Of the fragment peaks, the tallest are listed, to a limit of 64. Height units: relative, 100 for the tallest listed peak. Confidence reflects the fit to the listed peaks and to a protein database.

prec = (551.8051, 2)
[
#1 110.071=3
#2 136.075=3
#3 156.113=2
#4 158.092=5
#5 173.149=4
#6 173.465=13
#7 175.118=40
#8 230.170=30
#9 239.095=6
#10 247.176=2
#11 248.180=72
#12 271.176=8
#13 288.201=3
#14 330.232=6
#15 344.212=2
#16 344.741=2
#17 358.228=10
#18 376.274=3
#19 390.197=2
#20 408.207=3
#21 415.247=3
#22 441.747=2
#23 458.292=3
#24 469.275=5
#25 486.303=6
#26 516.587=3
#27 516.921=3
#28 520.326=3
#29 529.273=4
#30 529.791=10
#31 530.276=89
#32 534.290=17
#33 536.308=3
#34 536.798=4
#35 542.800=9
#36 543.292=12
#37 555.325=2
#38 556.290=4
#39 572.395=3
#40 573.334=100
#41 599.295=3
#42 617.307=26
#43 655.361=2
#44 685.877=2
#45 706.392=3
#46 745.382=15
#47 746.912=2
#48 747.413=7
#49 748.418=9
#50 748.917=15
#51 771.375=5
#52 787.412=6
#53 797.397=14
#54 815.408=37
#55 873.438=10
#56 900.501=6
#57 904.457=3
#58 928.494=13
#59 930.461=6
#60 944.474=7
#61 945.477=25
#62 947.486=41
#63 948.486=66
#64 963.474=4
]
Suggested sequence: [+229.1629]-QGDSPTIR (0.99)
Modifications: a TMT 6/10/11-plex tag on the N-terminus | Monoisotopic mass: 1101.5981 Da | Intensity explained: 54% | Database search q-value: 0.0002 | Protein's organism: Chaetomium thermophilum | Residues whose order the peaks leave open: P5-T6
Assignments: y1 175.118; y2 288.201; y4 486.303; y5 573.334; y7 745.382; b1 358.228; b2 415.247; b3 530.276; b4 617.307; b6 815.408; b7 928.494; y1-NH3 158.092; y2-NH3 271.176; y4-NH3 469.275; y5-H2O 555.325; b4-H2O 599.295; b6-H2O 797.397; a1 330.232; a6 787.412; a7 900.501; prec-H2O 2+ 542.800; prec-NH3 2+ 543.292; intact tag 230.170

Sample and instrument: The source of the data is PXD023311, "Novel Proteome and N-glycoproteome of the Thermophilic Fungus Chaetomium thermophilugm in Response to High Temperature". Sample from Thermochaetoides thermophila. The protein sample was treated with trypsin for digestion. MS/MS on Q Exactive Plus, fragmentation by HCD.